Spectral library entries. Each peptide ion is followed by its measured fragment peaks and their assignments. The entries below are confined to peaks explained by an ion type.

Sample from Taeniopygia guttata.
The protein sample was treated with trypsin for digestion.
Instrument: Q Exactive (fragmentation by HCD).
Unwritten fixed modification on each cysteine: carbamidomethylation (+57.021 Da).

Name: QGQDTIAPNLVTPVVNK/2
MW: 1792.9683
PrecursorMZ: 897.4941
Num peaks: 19
129.1023 36 y1-H2O
130.0870 6 y1-NH3
147.1129 35 y1
186.0877 7 b2
261.1542 26 y2
297.1181 34 b3-NH3
314.1451 13 b3
325.1898 8 internal-PNL
360.2253 13 y3
411.1633 10 b4-H2O
513.1928 30 b5-NH3
556.3463 80 y5
657.3917 34 y6
696.3283 12 b7-H2O
714.3484 10 b7
756.4694 6 y7
1080.6342 100 y10
1151.6780 59 y11
1264.7443 9 y12
Est. probability: 99%

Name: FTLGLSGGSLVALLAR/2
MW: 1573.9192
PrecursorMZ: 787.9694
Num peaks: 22
120.0809 100 imm(F)
143.1180 15 internal-LG-CO
171.1127 18 internal-LG
175.1193 24 y1
185.1288 10 internal-AL
199.1806 30 internal-LL-CO
201.1237 16 internal-LS
215.1399 9 internal-TL
221.1288 16 a2
227.1756 25 internal-LL
231.1134 21 b2-H2O
249.1230 19 b2
258.1451 10 internal-GLS
344.1957 9 b3-H2O
401.2163 10 b4-H2O
419.2286 14 b4
642.4354 10 y6
899.5654 13 y9
956.5887 40 y10
1043.6202 77 y11
1156.7054 13 y12
1213.7275 32 y13
Est. probability: 99%